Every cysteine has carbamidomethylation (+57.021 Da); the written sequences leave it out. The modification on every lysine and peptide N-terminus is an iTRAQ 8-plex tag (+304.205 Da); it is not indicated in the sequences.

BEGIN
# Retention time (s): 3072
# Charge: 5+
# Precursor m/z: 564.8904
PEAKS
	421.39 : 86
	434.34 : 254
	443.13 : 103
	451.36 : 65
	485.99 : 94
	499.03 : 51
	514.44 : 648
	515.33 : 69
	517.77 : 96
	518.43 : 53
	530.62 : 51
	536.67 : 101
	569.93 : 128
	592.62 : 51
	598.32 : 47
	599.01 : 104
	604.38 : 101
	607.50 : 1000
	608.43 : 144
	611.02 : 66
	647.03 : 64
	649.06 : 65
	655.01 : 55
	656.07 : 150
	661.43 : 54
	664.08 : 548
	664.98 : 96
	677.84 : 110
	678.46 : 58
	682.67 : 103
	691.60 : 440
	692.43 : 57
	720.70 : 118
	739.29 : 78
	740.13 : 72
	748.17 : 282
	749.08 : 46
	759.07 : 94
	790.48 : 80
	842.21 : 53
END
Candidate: ELGGESNFGDALLDAGESM(+15.99)KR - 99%
Modifications: oxidation on M19 | Elemental formula: C105[13C]14H194N32[15N]2O42S | Intensity explained: 72% | Neutral mass: 2819.416 Da | Residues whose order the peaks leave open: S6-F8, G9-D10, L13-A15, S18-M19, K20-R21
Fragment annotation: y4^2 421.39 | b1 434.34 | y5^2 485.99 | y6^2 514.44 | b3 604.38 | y2 607.50 | y2 M+1 608.43 | b10^2 656.07 | b4 661.43 | y9^2 664.08 | y16^3 677.84 | b11^2 691.60 | y10^2 720.70 | b12^2 748.17 | y19^3 759.07 | b5 790.48 | y13^2 842.21

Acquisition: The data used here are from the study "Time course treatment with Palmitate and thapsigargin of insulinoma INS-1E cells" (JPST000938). Taxon: Rattus rattus. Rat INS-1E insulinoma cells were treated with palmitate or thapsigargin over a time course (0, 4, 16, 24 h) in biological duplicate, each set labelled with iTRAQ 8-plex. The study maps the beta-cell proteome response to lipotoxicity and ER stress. Recorded for this sample: material: INS-1E insulinoma cells; strain: INS-1E. The peptides result from digestion with trypsin. Instrument: LTQ Orbitrap Velos; fragmentation: CID. Expect fragment mass errors of up to 0.5 m/z.